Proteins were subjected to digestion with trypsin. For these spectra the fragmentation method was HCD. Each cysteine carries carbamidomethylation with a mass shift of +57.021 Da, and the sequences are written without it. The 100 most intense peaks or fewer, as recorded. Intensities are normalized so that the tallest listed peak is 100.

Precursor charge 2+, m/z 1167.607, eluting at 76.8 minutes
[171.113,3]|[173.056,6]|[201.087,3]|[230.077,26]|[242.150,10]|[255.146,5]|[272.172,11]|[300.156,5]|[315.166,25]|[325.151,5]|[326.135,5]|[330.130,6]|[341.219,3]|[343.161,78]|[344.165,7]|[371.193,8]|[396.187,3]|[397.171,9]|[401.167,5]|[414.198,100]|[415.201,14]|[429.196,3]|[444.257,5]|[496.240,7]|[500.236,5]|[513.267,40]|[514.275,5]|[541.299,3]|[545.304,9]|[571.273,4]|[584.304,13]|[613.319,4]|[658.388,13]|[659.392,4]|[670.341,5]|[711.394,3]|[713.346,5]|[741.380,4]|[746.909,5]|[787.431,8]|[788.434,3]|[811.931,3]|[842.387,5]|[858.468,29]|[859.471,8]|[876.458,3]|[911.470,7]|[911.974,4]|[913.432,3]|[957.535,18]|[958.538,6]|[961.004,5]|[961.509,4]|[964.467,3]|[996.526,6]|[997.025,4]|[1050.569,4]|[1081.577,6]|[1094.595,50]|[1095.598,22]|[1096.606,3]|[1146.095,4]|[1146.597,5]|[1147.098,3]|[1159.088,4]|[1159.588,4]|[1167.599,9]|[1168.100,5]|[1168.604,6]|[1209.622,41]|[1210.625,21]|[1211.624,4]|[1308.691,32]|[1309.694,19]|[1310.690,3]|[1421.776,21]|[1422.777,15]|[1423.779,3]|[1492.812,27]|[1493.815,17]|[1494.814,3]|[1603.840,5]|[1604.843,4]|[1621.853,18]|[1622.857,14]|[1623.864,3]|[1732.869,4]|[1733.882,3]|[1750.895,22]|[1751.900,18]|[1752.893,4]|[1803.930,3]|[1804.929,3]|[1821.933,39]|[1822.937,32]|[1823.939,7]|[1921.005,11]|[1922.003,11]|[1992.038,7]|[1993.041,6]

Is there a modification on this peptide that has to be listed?
Yes. Modification(s): carbamylation on the N-terminus.

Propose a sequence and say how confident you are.
[Carbamyl]-EGLAVAEEALVDHVAELTATPR
Assignment confidence: high, 99%

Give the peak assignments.
171.11 → GL internal
173.06 → b1
201.09 → AE internal
230.08 → b2
242.15 → GLA internal
255.15 → y2-17
272.17 → y2
300.16 → VAE internal
315.17 → a3
325.15 → b3-18
330.13 → AEE internal
341.22 → GLAV internal
343.16 → b3
344.17 → b3 13C
371.19 → AVAE internal
396.19 → b4-18
401.17 → AEEA internal
414.20 → b4
415.20 → b4 13C
429.20 → VAEE internal
444.26 → y4
513.27 → b5
514.28 → b5 13C
545.30 → y5
584.30 → b6
658.39 → y6
659.39 → y6 13C
711.39 → y13^2
713.35 → b7
746.91 → y14^2
787.43 → y7
788.43 → y7 13C
842.39 → b8
858.47 → y8
859.47 → y8 13C
911.47 → y17^2
911.97 → y17^2 13C
913.43 → b9
957.54 → y9
958.54 → y9 13C
961.00 → y18^2
961.51 → y18^2 13C
996.53 → y19^2
997.03 → y19^2 13C
1081.58 → y21^2
1094.60 → y10
1095.60 → y10 13C
1096.61 → y10 13C2
1159.09 → precursor-17^2
1159.59 → precursor-17^2 13C
1167.60 → precursor^2
1168.10 → precursor^2 13C
1168.60 → precursor^2 13C2
1209.62 → y11
1210.63 → y11 13C
1211.62 → y11 13C2
1308.69 → y12
1309.69 → y12 13C
1310.69 → y12 13C2
1421.78 → y13
1422.78 → y13 13C
1423.78 → y13 13C2
1492.81 → y14
1493.82 → y14 13C
1494.81 → y14 13C2
1603.84 → y15-18
1604.84 → y15-18 13C
1621.85 → y15
1622.86 → y15 13C
1623.86 → y15 13C2
1750.90 → y16
1751.90 → y16 13C
1752.89 → y16 13C2
1803.93 → y17-18
1804.93 → y17-18 13C
1821.93 → y17
1822.94 → y17 13C
1823.94 → y17 13C2
1921.01 → y18
1922.00 → y18 13C
1992.04 → y19
1993.04 → y19 13C

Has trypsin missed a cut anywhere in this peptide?
None were missed.

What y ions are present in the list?
y2, y4, y5, y6, y7, y8, y9, y10, y11, y12, y13, y14, y15, y16, y17, y18, y19 and y21.

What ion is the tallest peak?
That peak, m/z 414.198, is b4: the first 4 residues (EGLA), charge 1+.